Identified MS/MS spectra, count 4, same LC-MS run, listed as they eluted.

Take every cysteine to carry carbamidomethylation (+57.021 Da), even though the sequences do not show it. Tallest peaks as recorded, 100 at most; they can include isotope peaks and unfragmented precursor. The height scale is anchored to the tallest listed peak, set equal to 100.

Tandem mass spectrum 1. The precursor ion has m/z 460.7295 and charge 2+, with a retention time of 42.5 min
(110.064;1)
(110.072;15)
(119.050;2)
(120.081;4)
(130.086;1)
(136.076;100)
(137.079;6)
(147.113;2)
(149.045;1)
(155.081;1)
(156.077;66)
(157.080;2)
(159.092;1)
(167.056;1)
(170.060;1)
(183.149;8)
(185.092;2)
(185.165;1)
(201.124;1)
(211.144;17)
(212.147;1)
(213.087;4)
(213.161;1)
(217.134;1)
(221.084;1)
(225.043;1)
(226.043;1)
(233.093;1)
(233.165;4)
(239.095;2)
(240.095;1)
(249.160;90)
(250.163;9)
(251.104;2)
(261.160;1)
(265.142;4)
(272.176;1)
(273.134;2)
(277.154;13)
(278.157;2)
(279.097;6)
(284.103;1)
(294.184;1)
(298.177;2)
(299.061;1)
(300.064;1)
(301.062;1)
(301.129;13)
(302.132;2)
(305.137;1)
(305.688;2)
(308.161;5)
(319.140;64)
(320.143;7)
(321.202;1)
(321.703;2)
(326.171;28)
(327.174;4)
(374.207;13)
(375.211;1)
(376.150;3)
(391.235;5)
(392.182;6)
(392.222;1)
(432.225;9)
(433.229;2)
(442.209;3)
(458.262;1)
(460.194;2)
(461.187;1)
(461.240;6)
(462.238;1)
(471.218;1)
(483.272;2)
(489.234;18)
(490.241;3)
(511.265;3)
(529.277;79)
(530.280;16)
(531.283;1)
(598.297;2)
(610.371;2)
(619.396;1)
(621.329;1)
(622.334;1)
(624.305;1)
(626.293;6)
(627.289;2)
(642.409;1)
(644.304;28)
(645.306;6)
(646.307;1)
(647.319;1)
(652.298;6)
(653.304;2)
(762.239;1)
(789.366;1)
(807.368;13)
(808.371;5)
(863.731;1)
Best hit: LYDPLYH 99%
Peak annotations:
110.07: Imm-H
136.08: Imm-Y
137.08: Imm-Y 13C
156.08: y1
157.08: y1 13C
183.15: internal-PL-CO
185.09: internal-DP-CO
211.14: internal-PL
212.15: internal-PL 13C
213.09: internal-DP
249.16: a2
250.16: a2 13C
251.10: internal-YD-CO
265.14: y4 2+
277.15: b2
278.16: b2 13C
279.10: internal-YD
301.13: y2-H2O
302.13: y2-H2O 13C
319.14: y2
320.14: y2 13C
326.17: internal-DPL
327.17: internal-DPL 13C
374.21: internal-PLY
375.21: internal-PLY 13C
376.15: internal-YDP
392.18: b3
432.23: y3
433.23: y3 13C
461.24: a4
489.23: b4
490.24: b4 13C
511.27: y4-H2O
529.28: y4
530.28: y4 13C
531.28: y4 13C2
626.29: y5-H2O
644.30: y5
645.31: y5 13C
646.31: y5 13C2
807.37: y6
808.37: y6 13C

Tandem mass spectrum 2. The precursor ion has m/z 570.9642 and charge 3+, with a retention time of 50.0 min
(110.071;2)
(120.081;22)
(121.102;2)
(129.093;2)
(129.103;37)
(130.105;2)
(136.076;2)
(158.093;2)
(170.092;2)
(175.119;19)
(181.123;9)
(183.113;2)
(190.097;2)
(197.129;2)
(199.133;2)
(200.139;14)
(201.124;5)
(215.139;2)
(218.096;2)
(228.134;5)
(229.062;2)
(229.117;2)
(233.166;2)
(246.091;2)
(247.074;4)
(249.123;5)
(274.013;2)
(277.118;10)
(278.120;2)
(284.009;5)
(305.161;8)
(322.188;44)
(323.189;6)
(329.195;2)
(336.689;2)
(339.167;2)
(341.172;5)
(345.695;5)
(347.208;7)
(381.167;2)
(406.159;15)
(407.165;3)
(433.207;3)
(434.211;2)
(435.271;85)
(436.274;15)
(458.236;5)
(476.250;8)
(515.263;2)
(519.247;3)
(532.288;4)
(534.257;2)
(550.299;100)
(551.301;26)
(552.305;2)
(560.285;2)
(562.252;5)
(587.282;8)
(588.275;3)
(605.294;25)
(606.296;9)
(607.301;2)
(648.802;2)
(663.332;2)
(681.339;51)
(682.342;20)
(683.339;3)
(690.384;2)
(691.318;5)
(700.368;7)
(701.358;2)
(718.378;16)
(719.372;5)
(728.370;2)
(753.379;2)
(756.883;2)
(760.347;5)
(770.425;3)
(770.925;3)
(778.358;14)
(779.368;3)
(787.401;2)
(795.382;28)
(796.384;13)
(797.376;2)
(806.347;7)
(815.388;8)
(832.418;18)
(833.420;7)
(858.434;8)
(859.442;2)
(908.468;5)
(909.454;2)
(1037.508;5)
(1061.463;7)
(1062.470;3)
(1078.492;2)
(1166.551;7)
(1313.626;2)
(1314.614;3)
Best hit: (+42.01)-RAKFEELNMDLFR 90%
Peak annotations:
120.08: Imm-F
158.09: y1-NH3
175.12: y1
200.14: internal-AK
201.12: internal-DL-CO
218.10: internal-NM-CO
228.13: internal-LN
229.12: internal-DL
246.09: internal-NM
247.07: internal-MD
249.12: internal-FE-CO
277.12: internal-FE
278.12: internal-FE 13C
305.16: y2-NH3
322.19: y2
323.19: y2 13C
341.17: y5 2+
347.21: internal-AKF
406.16: internal-FEE
407.17: internal-FEE 13C
435.27: y3
436.27: y3 13C
476.25: internal-AKFE
519.25: internal-FEEL
532.29: y4-H2O
534.26: internal-KFEE
550.30: y4
551.30: y4 13C
552.31: y4 13C2
648.80: y10-NH3 2+
663.33: y5-H2O
681.34: y5
682.34: y5 13C
756.88: y12 2+
778.36: y6-NH3
779.37: y6-NH3 13C
795.38: y6
796.38: y6 13C
908.47: y7
1037.51: y8
1166.55: y9
1313.63: y10

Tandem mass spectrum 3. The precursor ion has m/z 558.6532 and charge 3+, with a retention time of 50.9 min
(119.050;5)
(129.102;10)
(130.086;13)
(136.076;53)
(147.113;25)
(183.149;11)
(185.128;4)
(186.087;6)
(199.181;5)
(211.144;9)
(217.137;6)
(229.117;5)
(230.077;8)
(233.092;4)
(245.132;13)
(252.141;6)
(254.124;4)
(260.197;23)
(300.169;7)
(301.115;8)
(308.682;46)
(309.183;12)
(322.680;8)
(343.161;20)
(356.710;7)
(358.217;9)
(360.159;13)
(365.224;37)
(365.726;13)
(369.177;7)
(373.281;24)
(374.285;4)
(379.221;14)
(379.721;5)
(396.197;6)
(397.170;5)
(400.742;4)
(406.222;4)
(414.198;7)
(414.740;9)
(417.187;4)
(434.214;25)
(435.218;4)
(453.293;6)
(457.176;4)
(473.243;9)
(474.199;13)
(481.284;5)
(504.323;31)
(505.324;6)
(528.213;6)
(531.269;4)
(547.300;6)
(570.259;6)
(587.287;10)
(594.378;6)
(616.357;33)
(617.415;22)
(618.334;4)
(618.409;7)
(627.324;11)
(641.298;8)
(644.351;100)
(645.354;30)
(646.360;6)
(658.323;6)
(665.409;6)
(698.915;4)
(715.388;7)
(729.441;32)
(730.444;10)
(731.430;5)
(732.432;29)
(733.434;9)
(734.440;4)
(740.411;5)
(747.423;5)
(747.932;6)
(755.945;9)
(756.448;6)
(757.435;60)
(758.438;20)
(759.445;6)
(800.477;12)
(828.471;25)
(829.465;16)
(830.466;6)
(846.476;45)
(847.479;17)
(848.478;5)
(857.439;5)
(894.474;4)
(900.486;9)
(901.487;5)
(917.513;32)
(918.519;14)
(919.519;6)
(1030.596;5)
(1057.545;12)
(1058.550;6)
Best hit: YNRPLLANDLMLIK 99%
Peak annotations:
129.10: y1-H2O
130.09: y1-NH3
136.08: Imm-Y
147.11: y1
183.15: internal-PL-CO
185.13: internal-LA
186.09: internal-AN
211.14: internal-PL
217.14: internal-LM-CO
229.12: internal-DL
230.08: internal-ND
245.13: internal-LM
260.20: y2
301.12: internal-AND
322.68: b5 2+
343.16: internal-NDL
358.22: internal-LML
360.16: internal-DLM
373.28: y3
374.29: y3 13C
379.22: b6 2+
379.72: b6 2+ 13C
406.22: a3
414.20: internal-LAND
414.74: b7 2+
417.19: b3-NH3
434.21: b3
435.22: b3 13C
473.24: internal-DLML
474.20: internal-NDLM
481.28: internal-NRPL
504.32: y4
505.32: y4 13C
531.27: b4
616.36: a5
627.32: b5-NH3
644.35: b5
645.35: b5 13C
646.36: b5 13C2
698.92: y12 2+
729.44: a6
730.44: a6 13C
732.43: y6
733.43: y6 13C
734.44: y6 13C2
740.41: b6-NH3
747.42: y13-NH3 2+
755.95: y13 2+
756.45: y13 2+ 13C
757.44: b6
758.44: b6 13C
759.45: b6 13C2
800.48: a7
828.47: b7
846.48: y7
847.48: y7 13C
848.48: y7 13C2
900.49: y8-NH3
901.49: y8-NH3 13C
917.51: y8
918.52: y8 13C
919.52: y8 13C2
1030.60: y9
1057.55: b9
1058.55: b9 13C

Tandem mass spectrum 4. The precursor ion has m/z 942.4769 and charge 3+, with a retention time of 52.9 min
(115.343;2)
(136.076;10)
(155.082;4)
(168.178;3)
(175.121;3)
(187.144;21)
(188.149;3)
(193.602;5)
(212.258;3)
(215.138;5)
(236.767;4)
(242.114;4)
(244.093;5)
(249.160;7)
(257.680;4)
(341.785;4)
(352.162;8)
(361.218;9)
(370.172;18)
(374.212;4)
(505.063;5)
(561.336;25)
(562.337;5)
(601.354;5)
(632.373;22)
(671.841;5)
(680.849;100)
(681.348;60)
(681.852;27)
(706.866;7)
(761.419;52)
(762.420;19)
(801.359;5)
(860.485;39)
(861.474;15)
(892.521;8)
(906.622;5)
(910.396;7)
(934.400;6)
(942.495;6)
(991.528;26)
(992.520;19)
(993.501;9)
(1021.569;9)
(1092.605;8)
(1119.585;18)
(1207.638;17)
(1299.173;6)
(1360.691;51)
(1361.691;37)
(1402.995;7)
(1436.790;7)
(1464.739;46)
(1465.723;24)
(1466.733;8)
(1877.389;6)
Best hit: TIGLGLHSLEADQEPGSQMVEASLSVR selected as M+1 90%
Peak annotations:
155.08: internal-PG
175.12: y1
187.14: a2
188.15: a2 13C
215.14: b2
242.11: internal-PGS
244.09: internal-DQ
361.22: y3
370.17: internal-PGSQ
561.34: y5
562.34: y5 13C
632.37: y6
671.84: y13-H2O 2+
680.85: y13 2+
681.35: y13 2+ 13C
681.85: y13 2+ 13C2
761.42: y7
762.42: y7 13C
860.49: y8
892.52: b9
991.53: y9
1021.57: b10
1092.61: b11
1119.59: y10
1207.64: b12
1360.69: y13
1361.69: y13 13C
1464.74: b14

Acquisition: The sample under study is from Homo sapiens. MS2 fragmentation method: HCD.